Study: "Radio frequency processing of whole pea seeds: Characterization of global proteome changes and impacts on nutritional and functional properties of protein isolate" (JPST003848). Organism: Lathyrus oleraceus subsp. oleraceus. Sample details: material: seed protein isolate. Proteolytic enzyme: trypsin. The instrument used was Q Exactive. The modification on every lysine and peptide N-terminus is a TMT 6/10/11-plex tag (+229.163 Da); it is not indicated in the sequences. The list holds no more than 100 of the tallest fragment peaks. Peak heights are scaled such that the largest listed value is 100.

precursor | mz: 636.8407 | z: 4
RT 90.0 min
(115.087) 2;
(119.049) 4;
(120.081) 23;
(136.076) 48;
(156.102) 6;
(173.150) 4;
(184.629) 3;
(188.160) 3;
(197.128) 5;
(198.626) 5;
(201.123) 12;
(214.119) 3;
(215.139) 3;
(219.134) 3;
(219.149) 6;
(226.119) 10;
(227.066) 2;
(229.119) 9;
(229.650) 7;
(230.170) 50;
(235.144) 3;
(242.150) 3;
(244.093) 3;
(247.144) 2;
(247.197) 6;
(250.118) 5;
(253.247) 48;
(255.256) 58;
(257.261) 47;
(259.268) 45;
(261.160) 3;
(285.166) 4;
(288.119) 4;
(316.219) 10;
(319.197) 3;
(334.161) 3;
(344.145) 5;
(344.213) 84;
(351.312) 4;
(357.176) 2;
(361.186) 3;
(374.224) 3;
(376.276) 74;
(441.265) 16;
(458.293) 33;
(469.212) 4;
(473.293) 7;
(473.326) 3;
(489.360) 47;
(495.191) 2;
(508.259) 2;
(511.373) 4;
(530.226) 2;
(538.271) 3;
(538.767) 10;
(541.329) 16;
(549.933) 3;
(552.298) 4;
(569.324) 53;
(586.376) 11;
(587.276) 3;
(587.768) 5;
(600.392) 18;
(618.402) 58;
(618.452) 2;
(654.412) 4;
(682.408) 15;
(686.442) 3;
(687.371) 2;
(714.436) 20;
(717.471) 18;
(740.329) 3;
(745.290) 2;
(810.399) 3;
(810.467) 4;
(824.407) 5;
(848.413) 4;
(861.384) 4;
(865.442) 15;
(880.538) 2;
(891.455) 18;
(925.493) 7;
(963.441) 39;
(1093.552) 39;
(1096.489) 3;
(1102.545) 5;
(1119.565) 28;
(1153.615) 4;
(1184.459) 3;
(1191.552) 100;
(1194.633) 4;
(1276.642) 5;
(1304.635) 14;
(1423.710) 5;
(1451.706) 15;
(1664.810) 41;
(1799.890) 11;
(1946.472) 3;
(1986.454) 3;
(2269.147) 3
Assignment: NPQLQDLDIFVNYVEIK with a calcium ion in place of two protons (+37.947 Da) (unlocalised) (prob. 0.90)
Neutral mass: 2543.334 Da
Assignments: 120.081 imm. F, 136.076 imm. Y, 201.123 LD-CO internal, 214.119 VN internal, 219.149 FV-CO internal, 226.119 PQ internal, 229.119 LD internal, 230.170 tag ion, 242.150 QL internal, 247.144 FV internal, 261.160 IF internal, 316.219 a(1), 344.213 b(1), 361.186 FVN internal, 376.276 y(1), 441.265 b(2), 489.360 y(2), 541.329 a(3), 552.298 b(3)-NH3, 569.324 b(3), 600.392 y(3)-H2O, 618.402 y(3), 654.412 a(4), 682.408 b(4), 717.471 y(4), 810.467 b(5), 880.538 y(5), 963.441 b(6), 1191.552 b(8), 1276.642 a(9), 1304.635 b(9), 1423.710 a(10), 1451.706 b(10), 1664.810 b(12)